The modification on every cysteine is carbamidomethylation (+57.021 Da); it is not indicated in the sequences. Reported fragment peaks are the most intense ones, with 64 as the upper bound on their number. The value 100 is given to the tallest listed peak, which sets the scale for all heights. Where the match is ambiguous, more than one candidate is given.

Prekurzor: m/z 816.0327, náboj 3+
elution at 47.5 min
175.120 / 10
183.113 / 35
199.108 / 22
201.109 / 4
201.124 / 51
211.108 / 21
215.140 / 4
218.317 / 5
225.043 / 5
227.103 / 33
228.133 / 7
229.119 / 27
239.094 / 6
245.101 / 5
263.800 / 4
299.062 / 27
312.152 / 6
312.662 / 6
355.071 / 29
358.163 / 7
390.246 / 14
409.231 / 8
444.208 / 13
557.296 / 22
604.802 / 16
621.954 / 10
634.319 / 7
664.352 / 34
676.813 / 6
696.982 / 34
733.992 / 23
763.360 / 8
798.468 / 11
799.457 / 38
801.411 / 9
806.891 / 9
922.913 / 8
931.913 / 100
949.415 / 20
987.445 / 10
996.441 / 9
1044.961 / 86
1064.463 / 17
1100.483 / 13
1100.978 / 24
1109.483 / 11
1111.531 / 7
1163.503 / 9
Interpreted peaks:
mz,ion
390.246,y(3) +SRK
634.319,y(5) +ED
763.360,y(6) +E
949.415,y(8) +AD
1064.463,y(9) +D
1163.503,y(10) +V
931.913,y(16)^2+
996.441,y(17)^2+ +E
1044.961,y(18)^2+ +P
696.982,y(18)^3+
1109.483,y(19)^2+ +E
229.119,b(2) +EV
358.163,b(3) +E
922.913,y(16)-H2O^2+
987.445,y(17)-H2O^2+
1100.483,y(19)-H2O^2+
1100.978,y(19)-NH3^2+
211.108,b(2)-H2O
201.124,a(2)
199.108,int PT
227.103,int EP
Rank 1: EVEPEPTEEKDVDADEEDSRK (prob. 0.99)
Molecular formula: C99H156N26O46; Error: +3.9 ppm; Intensity explained: 60%; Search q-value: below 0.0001; Species: Mus musculus; Precursor neutral mass: 2445.076 Da; Order not fixed by the main ion series: E1-V2, P6-D11, A14-D15, E17-D18, S19-K21

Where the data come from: Species of origin: Mus musculus. Lysis in 100 mM sodium carbonate; 20,000 g pellet as membrane fraction solubilised in RIPA; FASP digestion with trypsin/LysC; nano-LC C18 EASY-Spray column on Q Exactive, label-free (LFQ). Recorded for this sample: strain: MC38; tumor type: colorectal cancer; extract: membrane-enriched fraction. Protease for the digest: trypsin. Spectra from Q Exactive, fragmentation method HCD.